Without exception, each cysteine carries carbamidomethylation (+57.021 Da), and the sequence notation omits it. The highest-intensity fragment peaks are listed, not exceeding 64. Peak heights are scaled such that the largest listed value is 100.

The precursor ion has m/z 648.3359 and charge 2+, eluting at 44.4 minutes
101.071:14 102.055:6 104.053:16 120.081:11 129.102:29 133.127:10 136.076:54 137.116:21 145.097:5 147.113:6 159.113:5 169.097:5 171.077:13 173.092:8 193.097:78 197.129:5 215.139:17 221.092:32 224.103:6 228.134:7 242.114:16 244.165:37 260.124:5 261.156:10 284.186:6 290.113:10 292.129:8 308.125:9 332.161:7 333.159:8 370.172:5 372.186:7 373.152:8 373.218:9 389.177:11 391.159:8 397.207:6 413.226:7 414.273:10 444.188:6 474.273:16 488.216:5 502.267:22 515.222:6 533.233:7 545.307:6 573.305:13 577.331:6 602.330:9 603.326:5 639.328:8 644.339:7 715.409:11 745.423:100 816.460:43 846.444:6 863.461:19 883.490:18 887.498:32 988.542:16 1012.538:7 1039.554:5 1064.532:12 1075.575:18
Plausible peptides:
1. GYSTAAPAYGLPK: near certain, 99%
PTMs: none | Chemical formula: C60H90N14O18 | Explained intensity: 63% | From protein: Spermatid perinuclear RNA-binding protein (STRBP, Q96SI9) | Neutral mass: 1294.657 Da
Peak labels:
147.113: y1
244.165: y2
414.273: y4
577.331: y5
745.423: y7
373.218: y7++
816.460: y8
887.498: y9
988.542: y10
1075.575: y11
221.092: b2
308.125: b3
129.102: y1-H2O
290.113: b3-H2O
391.159: b4-H2O
533.233: b6-H2O
193.097: a2
639.328: parent-H2O++
145.097: internal TA-CO
169.097: internal AP
173.092: internal TA
242.114: internal STA-H2O
260.124: internal STA
292.129: internal AYG
332.161: internal PAY
502.267: internal PAYGL
136.076: immonium Y

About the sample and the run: Taxonomy: Homo sapiens. Conditions of this sample: extract: whole proteome; method: triplex SILAC (light/medium/heavy), basic reversed-phase fractionation, Q Exactive; silac mix: light DMSO, medium lenalidomide 1 uM, heavy lenalidomide 10 uM; fraction: 01. How were the ions fragmented? By HCD.